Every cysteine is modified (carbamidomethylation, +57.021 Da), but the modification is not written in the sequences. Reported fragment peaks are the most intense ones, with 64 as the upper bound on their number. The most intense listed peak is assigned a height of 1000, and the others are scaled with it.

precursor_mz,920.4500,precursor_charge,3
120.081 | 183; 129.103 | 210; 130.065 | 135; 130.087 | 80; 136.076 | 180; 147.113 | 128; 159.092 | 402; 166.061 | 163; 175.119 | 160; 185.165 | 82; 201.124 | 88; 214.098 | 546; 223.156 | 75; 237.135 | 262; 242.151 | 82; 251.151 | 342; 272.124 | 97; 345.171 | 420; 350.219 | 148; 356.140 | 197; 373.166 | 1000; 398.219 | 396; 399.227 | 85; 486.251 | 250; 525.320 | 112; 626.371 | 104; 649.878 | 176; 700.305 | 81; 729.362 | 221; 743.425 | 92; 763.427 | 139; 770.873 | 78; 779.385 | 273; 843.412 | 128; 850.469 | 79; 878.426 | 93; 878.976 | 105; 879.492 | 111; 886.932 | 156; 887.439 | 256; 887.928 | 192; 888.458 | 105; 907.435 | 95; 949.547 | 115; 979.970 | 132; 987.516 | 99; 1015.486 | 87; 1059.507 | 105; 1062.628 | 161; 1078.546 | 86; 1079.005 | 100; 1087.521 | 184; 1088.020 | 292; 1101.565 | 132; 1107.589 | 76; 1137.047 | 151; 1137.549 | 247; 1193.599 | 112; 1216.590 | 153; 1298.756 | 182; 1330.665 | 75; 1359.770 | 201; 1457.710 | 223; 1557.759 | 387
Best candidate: WWIVGSAWSGAPMIDNSHHTHLQK via the M+1 peak, 0.90
Mods: none
Elemental formula: C126H180N36O33S
Theoretical neutral mass: 2757.3234 Da
Peak annotations:
129.103	y1-H2O
130.087	y1-NH3
147.113	y1
159.092	imm(W)
223.156	HL-CO internal
242.151	LQ internal
251.151	HL internal
345.171	a2
373.166	b2
486.251	b3
525.320	y4
626.371	y5
729.362	b6
763.427	y6
770.873	y13-NH3++
779.385	y13++
843.412	y15++
878.426	y16-NH3++
886.932	y16++
887.439	y16++ 13C
979.970	y17++
987.516	y8
1015.486	y18++
1079.005	y20-NH3++
1087.521	y20++
1088.020	y20++ 13C
1101.565	y9
1137.047	y21++
1137.549	y21++ 13C
1193.599	y22++
1216.590	y10
1557.759	y13

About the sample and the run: The material is from Homo sapiens. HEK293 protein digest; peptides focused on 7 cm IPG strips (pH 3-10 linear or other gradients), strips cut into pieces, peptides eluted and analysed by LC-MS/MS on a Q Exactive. Recorded for this sample: run type: fraction series; strain: HEK293; material: cells; dose: 250 µg peptide; fraction: 06. Protein cleavage by trypsin. Tandem mass spectra were obtained by HCD.